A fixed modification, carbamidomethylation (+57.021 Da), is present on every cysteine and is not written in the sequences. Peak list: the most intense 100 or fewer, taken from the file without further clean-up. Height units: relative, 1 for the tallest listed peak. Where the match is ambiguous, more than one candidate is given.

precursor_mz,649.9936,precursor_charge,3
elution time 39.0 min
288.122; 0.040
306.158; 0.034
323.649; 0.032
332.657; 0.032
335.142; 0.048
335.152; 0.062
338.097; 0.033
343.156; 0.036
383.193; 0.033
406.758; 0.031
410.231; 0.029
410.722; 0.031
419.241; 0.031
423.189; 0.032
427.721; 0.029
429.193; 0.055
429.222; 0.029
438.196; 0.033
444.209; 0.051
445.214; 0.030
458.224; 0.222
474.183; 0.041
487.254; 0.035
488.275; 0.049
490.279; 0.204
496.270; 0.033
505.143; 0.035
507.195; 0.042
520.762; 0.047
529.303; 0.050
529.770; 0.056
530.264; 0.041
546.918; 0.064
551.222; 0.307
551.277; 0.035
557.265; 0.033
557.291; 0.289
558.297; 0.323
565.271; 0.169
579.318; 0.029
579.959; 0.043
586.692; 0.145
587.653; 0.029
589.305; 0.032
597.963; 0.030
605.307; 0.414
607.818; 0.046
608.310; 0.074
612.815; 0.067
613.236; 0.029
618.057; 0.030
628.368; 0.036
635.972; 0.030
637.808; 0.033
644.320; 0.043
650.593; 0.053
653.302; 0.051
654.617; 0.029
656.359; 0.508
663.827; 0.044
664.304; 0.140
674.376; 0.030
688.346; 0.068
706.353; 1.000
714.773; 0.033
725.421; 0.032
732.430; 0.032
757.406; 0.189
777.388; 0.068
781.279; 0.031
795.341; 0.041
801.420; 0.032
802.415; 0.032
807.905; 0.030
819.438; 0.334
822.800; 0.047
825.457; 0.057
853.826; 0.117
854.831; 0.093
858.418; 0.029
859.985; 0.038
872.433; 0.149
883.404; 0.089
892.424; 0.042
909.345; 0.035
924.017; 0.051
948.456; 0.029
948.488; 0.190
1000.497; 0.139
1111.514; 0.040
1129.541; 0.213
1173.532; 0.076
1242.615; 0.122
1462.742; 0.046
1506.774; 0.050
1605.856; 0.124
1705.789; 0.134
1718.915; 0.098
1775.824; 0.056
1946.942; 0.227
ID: KN[+0.9840]DVVVTDQELTDAIMR (good, 95%)
Modified residues: deamidation on N2
Chemical formula: C81H138N22O31S
Error: -1.5 ppm
Intensity explained: 54%
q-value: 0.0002
Protein match: Trigger factor (tig, B8GX17)
Residues the ladder does not order: K1-V4, M16-R17
Marked peaks: 706.353: y6, 656.359: b6, 605.307: y5, 819.438: y7, 557.291: b5, 458.224: b4, 1129.541: b10, 490.279: y4, 948.488: y8, 757.406: b7, 565.271: b10++, 872.433: b8, 1000.497: b9, 1242.615: b11, 688.346: y6-H2O, 612.815: b11-H2O++, 529.770: y9-H2O++, 444.209: internal VTDQ, 663.827: b12-NH3++, 644.320: precursor-NH3+++, 474.183: internal TDQE, 530.264: y9-NH3++, 1111.514: b10-H2O, 628.368: a6, 306.158: y2, 637.808: y11-H2O++, 801.420: y7-H2O, 802.415: y7-NH3, 419.241: y3, 445.214: internal VTDQ 13C, 427.721: b8-H2O++

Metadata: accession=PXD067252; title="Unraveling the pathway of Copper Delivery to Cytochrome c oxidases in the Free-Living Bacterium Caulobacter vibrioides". Taxonomy: Caulobacter vibrioides NA1000. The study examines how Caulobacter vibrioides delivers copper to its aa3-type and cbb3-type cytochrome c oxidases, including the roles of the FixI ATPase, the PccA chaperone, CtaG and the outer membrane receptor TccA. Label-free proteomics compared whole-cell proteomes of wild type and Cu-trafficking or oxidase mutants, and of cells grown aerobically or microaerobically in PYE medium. Sample conditions: strain: NA1000; material: whole cells. Proteolysis was carried out with trypsin. The spectra were recorded on timsTOF Pro.